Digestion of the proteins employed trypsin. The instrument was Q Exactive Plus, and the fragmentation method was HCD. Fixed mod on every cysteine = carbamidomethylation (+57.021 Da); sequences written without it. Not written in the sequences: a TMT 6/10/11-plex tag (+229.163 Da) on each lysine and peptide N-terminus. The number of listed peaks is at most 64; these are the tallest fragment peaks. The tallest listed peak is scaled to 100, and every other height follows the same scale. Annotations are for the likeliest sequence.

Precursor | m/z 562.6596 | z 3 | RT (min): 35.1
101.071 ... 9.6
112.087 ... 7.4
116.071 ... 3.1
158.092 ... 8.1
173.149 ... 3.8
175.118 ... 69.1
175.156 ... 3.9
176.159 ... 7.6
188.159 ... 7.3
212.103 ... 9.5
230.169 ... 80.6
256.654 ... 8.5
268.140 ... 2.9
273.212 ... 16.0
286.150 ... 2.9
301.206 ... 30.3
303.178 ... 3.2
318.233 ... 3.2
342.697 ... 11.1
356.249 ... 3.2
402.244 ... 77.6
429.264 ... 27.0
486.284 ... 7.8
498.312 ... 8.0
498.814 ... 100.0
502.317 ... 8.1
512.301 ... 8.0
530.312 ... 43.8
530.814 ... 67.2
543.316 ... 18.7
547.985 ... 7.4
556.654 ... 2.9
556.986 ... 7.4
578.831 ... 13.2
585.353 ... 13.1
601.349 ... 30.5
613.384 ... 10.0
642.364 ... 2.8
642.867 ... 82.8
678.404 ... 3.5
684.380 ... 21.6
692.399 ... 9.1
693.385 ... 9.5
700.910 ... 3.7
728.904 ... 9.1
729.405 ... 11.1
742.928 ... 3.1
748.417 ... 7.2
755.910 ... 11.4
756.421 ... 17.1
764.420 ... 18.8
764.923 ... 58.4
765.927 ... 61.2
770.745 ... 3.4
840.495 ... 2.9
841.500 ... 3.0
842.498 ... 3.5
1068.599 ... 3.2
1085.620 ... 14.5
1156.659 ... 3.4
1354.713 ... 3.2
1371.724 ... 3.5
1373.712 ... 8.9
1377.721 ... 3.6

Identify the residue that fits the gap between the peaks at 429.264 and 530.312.
Delta = 101.048; match: threonine (T) (residue mass 101.048).

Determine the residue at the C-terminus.
Arginine [R].

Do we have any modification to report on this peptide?
No, none.

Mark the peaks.
642.867 [b8++] | 230.169 [cleaved tag] | 402.244 [y3] | 175.118 [y1] | 530.312 [b3] | 601.349 [b4] | 301.206 [b1] | 429.264 [b2] | 684.380 [y10-H2O++] | 543.316 [y7++] | 273.212 [a1] | 1085.620 [y7] | 578.831 [y8++] | 585.353 [b7++] | 101.071 [immonium Q] | 693.385 [y10++] | 212.103 [PN internal] | 692.399 [b9++] | 502.317 [a3] | 158.092 [y1-NH3] | 512.301 [b3-H2O] | 556.986 [precursor-NH3+++] | 112.087 [immonium R-NH3] | 1156.659 [y8] | 303.178 [y2] | 1068.599 [y7-NH3] | 286.150 [y2-NH3] | 556.654 [precursor-H2O+++]

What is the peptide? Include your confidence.
- AQTAPNKDVQR | 99%